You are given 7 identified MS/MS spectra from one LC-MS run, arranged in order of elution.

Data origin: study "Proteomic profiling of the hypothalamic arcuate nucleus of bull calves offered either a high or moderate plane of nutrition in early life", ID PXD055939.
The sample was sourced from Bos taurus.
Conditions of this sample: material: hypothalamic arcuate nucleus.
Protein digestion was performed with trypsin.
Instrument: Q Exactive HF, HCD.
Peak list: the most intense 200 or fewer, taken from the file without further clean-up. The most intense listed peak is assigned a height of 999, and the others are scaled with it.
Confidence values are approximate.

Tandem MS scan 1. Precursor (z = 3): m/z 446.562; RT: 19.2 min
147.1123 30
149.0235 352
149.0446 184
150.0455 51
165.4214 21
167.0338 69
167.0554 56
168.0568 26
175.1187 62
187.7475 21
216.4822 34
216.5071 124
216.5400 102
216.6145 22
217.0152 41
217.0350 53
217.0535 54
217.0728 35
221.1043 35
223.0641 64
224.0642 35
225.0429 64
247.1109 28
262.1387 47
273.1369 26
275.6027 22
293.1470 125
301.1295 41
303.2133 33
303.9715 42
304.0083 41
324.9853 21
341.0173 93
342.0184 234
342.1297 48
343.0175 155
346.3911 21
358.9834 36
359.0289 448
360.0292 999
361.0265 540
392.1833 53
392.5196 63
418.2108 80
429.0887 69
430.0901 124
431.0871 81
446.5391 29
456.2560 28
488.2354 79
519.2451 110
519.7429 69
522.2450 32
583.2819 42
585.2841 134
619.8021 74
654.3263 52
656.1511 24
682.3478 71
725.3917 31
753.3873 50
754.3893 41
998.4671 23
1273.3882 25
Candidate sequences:
* VAREPEAPPEDK (prob. 0.90)
Monoisotopic mass: 1336.6623 Da; Backbone bonds with an ion: 7 of 11
Fragment matches: 147.1123 = y1, 262.1387 = y2, 488.2354 = y4, 585.2841 = y5, 293.1470 = y5^2, 619.8021 = y11^2, 456.2560 = b4, 682.3478 = b6, 753.3873 = b7, 725.3917 = a7, 754.3893 = b7 isotope

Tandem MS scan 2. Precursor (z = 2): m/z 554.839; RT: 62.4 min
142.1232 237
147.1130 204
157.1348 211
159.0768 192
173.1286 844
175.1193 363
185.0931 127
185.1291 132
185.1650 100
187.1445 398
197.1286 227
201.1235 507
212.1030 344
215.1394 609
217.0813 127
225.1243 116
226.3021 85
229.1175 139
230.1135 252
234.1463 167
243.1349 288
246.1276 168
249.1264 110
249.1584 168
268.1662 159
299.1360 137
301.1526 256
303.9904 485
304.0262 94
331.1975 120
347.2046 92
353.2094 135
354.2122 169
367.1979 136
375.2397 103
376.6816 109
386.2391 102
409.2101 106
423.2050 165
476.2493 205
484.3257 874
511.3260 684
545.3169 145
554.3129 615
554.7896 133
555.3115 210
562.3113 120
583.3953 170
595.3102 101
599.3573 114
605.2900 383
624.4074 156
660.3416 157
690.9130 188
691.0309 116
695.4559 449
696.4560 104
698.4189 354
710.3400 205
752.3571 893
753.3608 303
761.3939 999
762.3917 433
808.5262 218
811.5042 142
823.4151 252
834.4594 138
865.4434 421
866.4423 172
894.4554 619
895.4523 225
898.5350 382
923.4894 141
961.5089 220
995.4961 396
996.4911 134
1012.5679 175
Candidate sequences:
* SAAAIALPPVAK (prob. 0.99)
Monoisotopic mass: 1107.6652 Da; Backbone bonds with an ion: 7 of 11
Fragment matches: 147.1130 = y1, 511.3260 = y5, 624.4074 = y6, 695.4559 = y7, 808.5262 = y8, 159.0768 = b2, 230.1135 = b3, 301.1526 = b4, 201.1235 = y2-NH3, 212.1030 = b3-H2O, 696.4560 = y7 isotope

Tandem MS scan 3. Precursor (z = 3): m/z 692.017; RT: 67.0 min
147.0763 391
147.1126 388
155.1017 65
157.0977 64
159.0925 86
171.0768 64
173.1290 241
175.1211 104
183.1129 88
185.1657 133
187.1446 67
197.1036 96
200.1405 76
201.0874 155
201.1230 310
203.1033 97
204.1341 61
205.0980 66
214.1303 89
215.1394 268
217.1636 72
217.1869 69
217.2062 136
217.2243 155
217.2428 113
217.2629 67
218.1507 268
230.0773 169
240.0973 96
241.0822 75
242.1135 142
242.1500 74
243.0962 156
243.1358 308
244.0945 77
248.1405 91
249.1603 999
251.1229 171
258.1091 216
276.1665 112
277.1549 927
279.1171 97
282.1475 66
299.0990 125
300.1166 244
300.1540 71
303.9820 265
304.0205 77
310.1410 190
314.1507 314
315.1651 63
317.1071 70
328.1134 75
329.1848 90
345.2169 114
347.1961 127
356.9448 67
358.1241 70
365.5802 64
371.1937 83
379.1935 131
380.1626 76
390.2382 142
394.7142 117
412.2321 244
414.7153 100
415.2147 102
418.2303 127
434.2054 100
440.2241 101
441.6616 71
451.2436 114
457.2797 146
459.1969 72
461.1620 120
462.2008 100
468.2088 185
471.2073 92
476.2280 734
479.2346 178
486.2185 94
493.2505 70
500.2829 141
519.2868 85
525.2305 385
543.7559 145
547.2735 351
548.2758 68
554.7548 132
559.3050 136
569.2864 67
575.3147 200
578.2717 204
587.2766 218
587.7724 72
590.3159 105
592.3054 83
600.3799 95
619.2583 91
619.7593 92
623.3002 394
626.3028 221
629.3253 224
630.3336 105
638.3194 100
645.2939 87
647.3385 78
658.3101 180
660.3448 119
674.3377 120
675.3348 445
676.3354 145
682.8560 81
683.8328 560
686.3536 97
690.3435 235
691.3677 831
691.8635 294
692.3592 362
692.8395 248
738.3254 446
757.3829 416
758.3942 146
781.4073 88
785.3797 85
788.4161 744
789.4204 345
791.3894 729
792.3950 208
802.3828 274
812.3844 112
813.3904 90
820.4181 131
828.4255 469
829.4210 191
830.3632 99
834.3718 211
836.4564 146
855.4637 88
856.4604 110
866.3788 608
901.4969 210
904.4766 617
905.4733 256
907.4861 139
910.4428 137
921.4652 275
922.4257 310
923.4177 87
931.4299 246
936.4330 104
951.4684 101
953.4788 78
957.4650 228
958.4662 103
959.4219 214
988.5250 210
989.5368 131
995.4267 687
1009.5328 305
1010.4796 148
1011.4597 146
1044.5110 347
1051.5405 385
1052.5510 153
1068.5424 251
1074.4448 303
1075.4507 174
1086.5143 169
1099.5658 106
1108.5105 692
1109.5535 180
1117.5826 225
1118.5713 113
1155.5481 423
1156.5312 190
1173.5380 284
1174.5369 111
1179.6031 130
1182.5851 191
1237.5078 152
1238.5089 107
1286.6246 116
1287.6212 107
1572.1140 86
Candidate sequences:
* RITEEQAEESLLQEAEAK (prob. 0.99)
Monoisotopic mass: 2073.0226 Da; Backbone bonds with an ion: 14 of 17
Fragment matches: 147.1126 = y1, 218.1507 = y2, 347.1961 = y3, 418.2303 = y4, 547.2735 = y5, 675.3348 = y6, 788.4161 = y7, 394.7142 = y7^2, 901.4969 = y8, 988.5250 = y9, 1117.5826 = y10, 500.2829 = b4, 629.3253 = b5, 315.1651 = b5^2, 757.3829 = b6, 379.1935 = b6^2, 828.4255 = b7, 414.7153 = b7^2, 957.4650 = b8, 479.2346 = b8^2, 1086.5143 = b9, 543.7559 = b9^2, 1173.5380 = b10, 587.2766 = b10^2, 1286.6246 = b11, 200.1405 = y2-H2O, 201.1230 = y2-NH3, 329.1848 = y3-H2O, 658.3101 = y6-NH3, 1099.5658 = y10-H2O, 1155.5481 = b10-H2O, 1156.5312 = b10-NH3, 578.2717 = b10-H2O^2, 686.3536 = precursor-NH3^3, 371.1937 = int(LQE), 415.2147 = b7^2 isotope, 548.2758 = y5 isotope, 630.3336 = b5 isotope, 676.3354 = y6 isotope, 789.4204 = y7 isotope, 958.4662 = b8 isotope, 989.5368 = y9 isotope, 1174.5369 = b10 isotope, 1287.6212 = b11 isotope
Apparently also in the isolation window: YLLEQDFPGM[Oxidation]R (2+), giving 175.1211 = y1, 277.1549 = b2, 390.2382 = b3, 476.2280 = y4, 623.3002 = y5, 647.3385 = b5, 738.3254 = y6, 866.3788 = y7, 995.4267 = y8, 1108.5105 = y9

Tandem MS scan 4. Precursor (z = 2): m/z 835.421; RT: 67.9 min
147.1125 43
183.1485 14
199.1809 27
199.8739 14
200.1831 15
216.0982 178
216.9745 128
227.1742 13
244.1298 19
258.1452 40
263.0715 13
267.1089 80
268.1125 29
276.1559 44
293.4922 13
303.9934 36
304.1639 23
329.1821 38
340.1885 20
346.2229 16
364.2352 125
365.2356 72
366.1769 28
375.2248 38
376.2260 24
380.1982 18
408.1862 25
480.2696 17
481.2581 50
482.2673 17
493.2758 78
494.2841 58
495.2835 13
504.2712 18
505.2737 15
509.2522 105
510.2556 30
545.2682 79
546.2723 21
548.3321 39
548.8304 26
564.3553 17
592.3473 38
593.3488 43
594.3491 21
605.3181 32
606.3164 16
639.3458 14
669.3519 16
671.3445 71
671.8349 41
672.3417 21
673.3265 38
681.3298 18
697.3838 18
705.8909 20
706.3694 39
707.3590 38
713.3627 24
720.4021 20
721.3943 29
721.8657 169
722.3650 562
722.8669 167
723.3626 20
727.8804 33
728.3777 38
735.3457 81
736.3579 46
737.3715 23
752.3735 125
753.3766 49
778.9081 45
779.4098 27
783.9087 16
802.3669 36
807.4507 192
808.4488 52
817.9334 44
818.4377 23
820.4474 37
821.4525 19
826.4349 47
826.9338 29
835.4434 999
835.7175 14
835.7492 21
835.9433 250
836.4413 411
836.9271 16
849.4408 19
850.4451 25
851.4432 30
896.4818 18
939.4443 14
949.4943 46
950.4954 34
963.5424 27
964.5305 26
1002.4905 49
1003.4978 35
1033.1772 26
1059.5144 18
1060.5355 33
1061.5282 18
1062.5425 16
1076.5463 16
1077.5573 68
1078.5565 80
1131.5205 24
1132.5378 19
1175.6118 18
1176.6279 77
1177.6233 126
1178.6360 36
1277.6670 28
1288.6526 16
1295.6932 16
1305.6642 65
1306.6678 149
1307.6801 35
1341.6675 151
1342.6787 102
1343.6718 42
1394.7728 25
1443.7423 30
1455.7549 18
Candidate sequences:
* SQLPLESLEQPSRDA (prob. 0.99)
Monoisotopic mass: 1668.8319 Da; Backbone bonds with an ion: 7 of 14
Fragment matches: 545.2682 = y5, 673.3265 = y6, 802.3669 = y7, 1002.4905 = y9, 1131.5205 = y10, 1341.6675 = y12, 671.3445 = y12^2, 727.8804 = y13^2, 216.0982 = b2, 329.1821 = b3, 851.4432 = b8-NH3, 546.2723 = y5 isotope, 728.3777 = y13^2 isotope, 1003.4978 = y9 isotope, 1342.6787 = y12 isotope, 1343.6718 = y12 2nd isotope
Apparently also in the isolation window: LLHEVQELTTEVEK (2+), giving 147.1125 = y1, 227.1742 = b2, 276.1559 = y2, 364.2352 = b3, 375.2248 = y3, 493.2758 = b4, 592.3473 = b5, 605.3181 = y5, 720.4021 = b6, 1076.5463 = y9, 1175.6118 = y10

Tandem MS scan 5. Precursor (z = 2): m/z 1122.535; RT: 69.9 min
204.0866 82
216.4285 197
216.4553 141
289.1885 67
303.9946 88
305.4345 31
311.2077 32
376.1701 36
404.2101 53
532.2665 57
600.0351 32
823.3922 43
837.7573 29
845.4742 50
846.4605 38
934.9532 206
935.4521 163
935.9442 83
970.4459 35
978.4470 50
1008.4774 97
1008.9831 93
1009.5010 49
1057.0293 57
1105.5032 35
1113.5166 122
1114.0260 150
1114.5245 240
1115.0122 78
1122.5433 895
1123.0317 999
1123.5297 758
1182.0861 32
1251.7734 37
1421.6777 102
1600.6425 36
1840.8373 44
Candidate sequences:
* MPFPVNHGTSSEDSLLQDAAK (prob. 0.90)
Monoisotopic mass: 2243.0528 Da; Backbone bonds with an ion: 8 of 20
Fragment matches: 289.1885 = y3, 404.2101 = y4, 532.2665 = y5, 845.4742 = y8, 1421.6777 = y14, 934.9532 = y18^2, 1008.4774 = y19^2, 1057.0293 = y20^2, 376.1701 = b3, 823.3922 = b7, 1840.8373 = b17, 978.4470 = b18^2, 1113.5166 = precursor-H2O^2, 935.4521 = y18^2 isotope, 1008.9831 = y19^2 isotope, 1114.0260 = precursor-H2O^2 isotope, 1114.5245 = precursor-H2O^2 2nd isotope

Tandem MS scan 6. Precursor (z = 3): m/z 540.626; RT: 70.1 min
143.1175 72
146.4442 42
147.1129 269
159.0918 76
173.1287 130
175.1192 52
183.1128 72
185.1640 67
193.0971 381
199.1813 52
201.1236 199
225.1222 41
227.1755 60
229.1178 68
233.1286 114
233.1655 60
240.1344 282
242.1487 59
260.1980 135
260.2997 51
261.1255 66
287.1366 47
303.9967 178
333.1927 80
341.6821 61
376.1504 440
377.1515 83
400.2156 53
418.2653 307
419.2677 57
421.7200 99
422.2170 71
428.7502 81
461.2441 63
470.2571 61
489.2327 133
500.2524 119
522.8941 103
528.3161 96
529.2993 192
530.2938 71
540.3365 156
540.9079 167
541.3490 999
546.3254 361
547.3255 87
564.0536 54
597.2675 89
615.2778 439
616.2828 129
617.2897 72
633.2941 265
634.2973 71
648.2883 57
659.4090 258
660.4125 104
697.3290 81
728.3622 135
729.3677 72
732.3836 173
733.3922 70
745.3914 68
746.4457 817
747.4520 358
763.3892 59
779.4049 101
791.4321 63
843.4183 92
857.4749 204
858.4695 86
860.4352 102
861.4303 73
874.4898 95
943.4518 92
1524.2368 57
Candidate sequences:
* EKPYDLQSLQSALK (prob. 0.99)
Monoisotopic mass: 1618.8566 Da; Backbone bonds with an ion: 8 of 13
Fragment matches: 147.1129 = y1, 260.1980 = y2, 418.2653 = y4, 546.3254 = y5, 659.4090 = y6, 746.4457 = y7, 874.4898 = y8, 633.2941 = b5, 201.1236 = y4-NH3^2, 528.3161 = y5-H2O, 529.2993 = y5-NH3, 857.4749 = y8-NH3, 428.7502 = y8-H2O^2, 240.1344 = b2-H2O, 500.2524 = b4-H2O, 615.2778 = b5-H2O, 728.3622 = b6-H2O, 943.4518 = b8-H2O, 229.1178 = int(DL), 233.1286 = int(PY-CO), 242.1487 = int(LQ), 261.1255 = int(PY), 287.1366 = int(QSA), 376.1504 = int(PYD), 489.2327 = int(PYDL), 617.2897 = int(PYDLQ), 377.1515 = int(PYD) isotope, 419.2677 = y4 isotope, 547.3255 = y5 isotope, 616.2828 = b5-H2O isotope, 634.2973 = b5 isotope, 660.4125 = y6 isotope, 729.3677 = b6-H2O isotope, 747.4520 = y7 isotope

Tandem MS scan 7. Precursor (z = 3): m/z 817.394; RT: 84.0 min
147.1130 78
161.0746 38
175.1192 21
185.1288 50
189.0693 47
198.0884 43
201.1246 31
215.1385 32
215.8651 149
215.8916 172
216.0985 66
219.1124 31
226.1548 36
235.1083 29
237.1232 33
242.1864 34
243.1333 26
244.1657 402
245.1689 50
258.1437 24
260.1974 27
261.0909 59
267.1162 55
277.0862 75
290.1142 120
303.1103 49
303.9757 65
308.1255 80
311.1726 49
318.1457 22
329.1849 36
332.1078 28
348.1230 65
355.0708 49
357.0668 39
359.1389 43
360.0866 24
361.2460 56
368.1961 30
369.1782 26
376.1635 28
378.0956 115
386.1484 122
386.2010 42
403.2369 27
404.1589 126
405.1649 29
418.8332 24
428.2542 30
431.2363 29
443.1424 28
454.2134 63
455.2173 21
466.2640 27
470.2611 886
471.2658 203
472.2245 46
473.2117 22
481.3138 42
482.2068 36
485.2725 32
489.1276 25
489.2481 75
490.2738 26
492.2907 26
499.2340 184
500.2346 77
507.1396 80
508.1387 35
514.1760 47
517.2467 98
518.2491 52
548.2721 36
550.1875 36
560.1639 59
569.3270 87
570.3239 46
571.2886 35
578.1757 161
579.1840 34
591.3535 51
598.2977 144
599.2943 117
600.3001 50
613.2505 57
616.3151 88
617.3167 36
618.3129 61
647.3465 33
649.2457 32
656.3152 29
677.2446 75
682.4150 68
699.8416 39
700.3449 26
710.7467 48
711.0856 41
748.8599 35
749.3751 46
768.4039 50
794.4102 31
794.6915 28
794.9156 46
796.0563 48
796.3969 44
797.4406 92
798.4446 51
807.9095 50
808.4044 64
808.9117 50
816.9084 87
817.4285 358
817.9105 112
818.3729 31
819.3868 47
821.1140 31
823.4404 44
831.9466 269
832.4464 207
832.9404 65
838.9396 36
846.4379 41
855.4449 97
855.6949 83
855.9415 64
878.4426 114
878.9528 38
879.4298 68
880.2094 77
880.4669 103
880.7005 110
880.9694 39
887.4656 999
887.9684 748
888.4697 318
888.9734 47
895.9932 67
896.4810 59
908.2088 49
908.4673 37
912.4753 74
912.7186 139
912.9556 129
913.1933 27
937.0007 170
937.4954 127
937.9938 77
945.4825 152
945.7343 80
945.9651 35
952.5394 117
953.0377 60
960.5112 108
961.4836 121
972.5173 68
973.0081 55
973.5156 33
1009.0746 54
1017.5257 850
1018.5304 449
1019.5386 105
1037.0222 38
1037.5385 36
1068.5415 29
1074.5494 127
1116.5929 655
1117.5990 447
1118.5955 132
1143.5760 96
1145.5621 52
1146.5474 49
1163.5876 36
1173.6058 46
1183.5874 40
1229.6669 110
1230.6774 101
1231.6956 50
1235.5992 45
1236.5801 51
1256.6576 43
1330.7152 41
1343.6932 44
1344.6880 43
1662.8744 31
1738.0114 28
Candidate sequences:
* DDM[Oxidation]EAVPGYLSLHQTADVMTLK (prob. 0.90)
Monoisotopic mass: 2449.1505 Da; Backbone bonds with an ion: 13 of 21
Fragment matches: 147.1130 = y1, 260.1974 = y2, 361.2460 = y3, 492.2907 = y4, 591.3535 = y5, 1143.5760 = y10, 1256.6576 = y11, 1343.6932 = y12, 838.9396 = y15^2, 887.4656 = y16^2, 937.0007 = y17^2, 972.5173 = y18^2, 1037.0222 = y19^2, 378.0956 = b3, 507.1396 = b4, 578.1757 = b5, 677.2446 = b6, 242.1864 = y2-H2O, 360.0866 = b3-H2O, 443.1424 = b4-CH4SO, 489.1276 = b4-H2O, 514.1760 = b5-CH4SO, 560.1639 = b5-H2O, 613.2505 = b6-CH4SO, 649.2457 = a6, 796.0563 = precursor-CH4SO^3, 318.1457 = int(PGY), 348.1230 = int(M[Oxidation]EA), 508.1387 = b4 isotope, 579.1840 = b5 isotope, 796.3969 = precursor-CH4SO^3 isotope, 887.9684 = y16^2 isotope, 888.4697 = y16^2 2nd isotope, 888.9734 = y16^2 3rd isotope, 937.4954 = y17^2 isotope, 937.9938 = y17^2 2nd isotope, 1344.6880 = y12 isotope
Apparently also in the isolation window: GMNTLVGYDLVPEPK (2+), giving 189.0693 = b2, 244.1657 = y2, 303.1103 = b3, 404.1589 = b4, 470.2611 = y4, 517.2467 = b5, 569.3270 = y5, 616.3151 = b6, 682.4150 = y6, 797.4406 = y7, 1017.5257 = y9, 1116.5929 = y10